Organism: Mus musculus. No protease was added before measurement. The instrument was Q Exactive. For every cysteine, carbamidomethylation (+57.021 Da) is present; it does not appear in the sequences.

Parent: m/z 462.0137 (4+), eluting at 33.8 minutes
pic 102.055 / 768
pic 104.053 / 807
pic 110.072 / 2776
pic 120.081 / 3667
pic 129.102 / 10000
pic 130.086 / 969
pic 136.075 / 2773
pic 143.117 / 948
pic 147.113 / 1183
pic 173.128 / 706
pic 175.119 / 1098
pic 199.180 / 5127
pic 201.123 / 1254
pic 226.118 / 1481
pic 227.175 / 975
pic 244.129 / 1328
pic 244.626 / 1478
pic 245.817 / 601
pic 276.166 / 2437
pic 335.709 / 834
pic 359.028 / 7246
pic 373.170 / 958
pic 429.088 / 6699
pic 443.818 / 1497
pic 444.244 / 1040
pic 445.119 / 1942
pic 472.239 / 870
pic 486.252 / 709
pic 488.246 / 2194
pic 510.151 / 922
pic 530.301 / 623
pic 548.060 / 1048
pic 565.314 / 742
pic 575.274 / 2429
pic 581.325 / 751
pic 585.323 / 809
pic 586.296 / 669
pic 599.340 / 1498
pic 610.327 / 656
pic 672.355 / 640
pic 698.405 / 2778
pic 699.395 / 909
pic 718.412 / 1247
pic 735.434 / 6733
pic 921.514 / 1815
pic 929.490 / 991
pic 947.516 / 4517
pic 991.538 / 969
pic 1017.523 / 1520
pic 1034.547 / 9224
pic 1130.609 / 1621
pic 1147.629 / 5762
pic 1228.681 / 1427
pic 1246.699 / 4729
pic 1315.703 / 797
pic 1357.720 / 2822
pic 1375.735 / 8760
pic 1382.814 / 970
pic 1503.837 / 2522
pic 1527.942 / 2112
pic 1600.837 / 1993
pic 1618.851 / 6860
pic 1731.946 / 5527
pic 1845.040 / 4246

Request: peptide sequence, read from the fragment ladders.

A precursor at m/z 462.0137 with charge 4+ means a neutral mass of 1844.026 Da.

y series | from C-terminus | start H2O + H+ (19.018):
y1 175.119: +156.101 = R
y(n) 735.434: +560.315 = an unread stretch
y(n) 947.516: +212.082 = maybe D + P; order not shown
y(n) 1034.547: +87.031 = S
y(n) 1147.629: +113.082 = L/I
y(n) 1246.699: +99.070 = V
y(n) 1375.735: +129.036 = E
y(n) 1503.837: +128.102 = K
y(n) 1618.851: +115.014 = D
y(n) 1731.946: +113.095 = L/I
Gap from the last y ion to MH+: 113.09 = L/I

Here is the b series, read from the N-terminus and starting from a proton (1.007):
b2 227.175: +226.168 = possibly L/I + L/I
b(n) 599.340: +372.165 = possibly W + W
b(n) 698.405: +99.065 = V

Partial sequence: LLDKEVLS<gap 212.082><gap 560.315>R. Any L could be I.

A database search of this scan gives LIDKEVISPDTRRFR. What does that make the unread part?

212.082 = PD (calculated 212.080)
560.315 = TRRF (calculated 560.318)
The whole peptide comes to 1844.027 Da, against 1844.026 measured.

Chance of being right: 0.99
Annotation: 1034.55 = y8, 1375.74 = y11, 1618.85 = y13, 735.43 = y5, 1147.63 = y9, 1731.95 = y14, 199.18 = a2, 1246.70 = y10, 947.52 = y7, 1845.04 = prec, 120.08 = imm F, 1357.72 = y11-H2O, 698.41 = b6, 1503.84 = y12, 1600.84 = y13-H2O, 1130.61 = y9-NH3, 1017.52 = y8-NH3, 599.34 = b5, 1228.68 = y10-H2O, 244.13 = DK internal, 201.12 = IS internal, 718.41 = y5-NH3, 175.12 = y1, 227.18 = b2, 373.17 = DKE internal, 472.24 = DKEV internal, 102.06 = imm E, 581.33 = b5-H2O, 565.31 = y9-H2O^2+, 486.25 = IDKE internal, 173.13 = IS-CO internal, 245.82 = y5^3+